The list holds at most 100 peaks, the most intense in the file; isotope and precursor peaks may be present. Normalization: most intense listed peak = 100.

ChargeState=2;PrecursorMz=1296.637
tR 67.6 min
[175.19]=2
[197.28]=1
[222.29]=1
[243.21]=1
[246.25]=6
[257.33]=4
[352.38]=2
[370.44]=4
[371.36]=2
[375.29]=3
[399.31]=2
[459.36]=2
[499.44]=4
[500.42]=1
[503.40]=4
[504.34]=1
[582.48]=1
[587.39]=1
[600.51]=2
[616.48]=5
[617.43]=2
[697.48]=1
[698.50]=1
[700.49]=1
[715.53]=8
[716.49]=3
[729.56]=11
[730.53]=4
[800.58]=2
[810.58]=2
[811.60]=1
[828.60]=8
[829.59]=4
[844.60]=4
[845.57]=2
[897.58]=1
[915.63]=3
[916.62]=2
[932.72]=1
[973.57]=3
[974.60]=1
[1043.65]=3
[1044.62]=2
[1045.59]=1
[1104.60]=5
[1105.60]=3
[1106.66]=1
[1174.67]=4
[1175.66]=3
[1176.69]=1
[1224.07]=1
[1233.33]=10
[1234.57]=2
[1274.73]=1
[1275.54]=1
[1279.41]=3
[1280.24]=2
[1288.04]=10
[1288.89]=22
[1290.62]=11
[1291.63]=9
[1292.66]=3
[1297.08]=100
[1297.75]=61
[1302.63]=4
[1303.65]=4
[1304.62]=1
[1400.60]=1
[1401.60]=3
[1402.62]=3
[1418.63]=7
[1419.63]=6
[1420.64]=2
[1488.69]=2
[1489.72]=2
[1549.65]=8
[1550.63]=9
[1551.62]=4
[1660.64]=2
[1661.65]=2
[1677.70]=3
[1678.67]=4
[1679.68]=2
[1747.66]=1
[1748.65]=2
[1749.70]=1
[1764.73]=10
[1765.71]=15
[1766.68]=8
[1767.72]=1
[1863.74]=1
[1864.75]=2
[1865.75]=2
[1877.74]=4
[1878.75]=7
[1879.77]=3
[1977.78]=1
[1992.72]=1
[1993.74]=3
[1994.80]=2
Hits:
  KKLETDISQMQGEMEDILQEAR, 99%
PTMs: none
Calculated mass: 2591.2571 Da
Intensity explained: 45%
Bond coverage: 19 of 21
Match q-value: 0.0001
Protein match: Myosin-2 (MYH2, Q9UKX2)
Position in protein: 1734-1755
Species: Homo sapiens
Order not shown by the fragments: G12-E13
Identified fragments:
175.19  y(1)
246.25  y(2)
257.33  b(2)
352.38  b(3)-18
370.44  b(3)
375.29  y(3)
499.44  b(4)
500.42  b(4) M+1
503.40  y(4)
504.34  y(4) M+1
582.48  b(5)-18
600.51  b(5)
616.48  y(5)
617.43  y(5) M+1
697.48  b(6)-18
715.53  b(6)
716.49  b(6) M+1
729.56  y(6)
730.53  y(6) M+1
800.58  a(7)
810.58  b(7)-18
828.60  b(7)
829.59  b(7) M+1
844.60  y(7)
845.57  y(7) M+1
897.58  b(8)-18
915.63  b(8)
916.62  b(8) M+1
932.72  b(16)^2
973.57  y(8)
974.60  y(8) M+1
1043.65  b(9)
1044.62  b(9) M+1
1104.60  y(9)
1105.60  y(9) M+1
1174.67  b(10)
1175.66  b(10) M+1
1274.73  a(11)
1288.04  precursor-18^2
1290.62  y(11)
1291.63  y(11) M+1
1302.63  b(11)
1303.65  b(11) M+1
1400.60  y(12)-18
1401.60  y(12)-17
1402.62  y(12)-17 M+1
1418.63  y(12)
1419.63  y(12) M+1
1488.69  b(13)
1489.72  b(13) M+1
1549.65  y(13)
1550.63  y(13) M+1
1677.70  y(14)
1678.67  y(14) M+1
1748.65  b(15)
1749.70  b(15) M+1
1764.73  y(15)
1863.74  b(16)
1877.74  y(16)

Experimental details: Taxon: Homo sapiens. Sample conditions: material: skeletal muscle biopsy; clinical group: healthy (no neuromuscular disorder); extract: whole tissue protein lysate, tryptic digest. Digestion: trypsin. The mass spectrometer used was Orbitrap Fusion Lumos, with HCD as the fragmentation method. Fragment masses are of low resolution, good to about 0.5 m/z.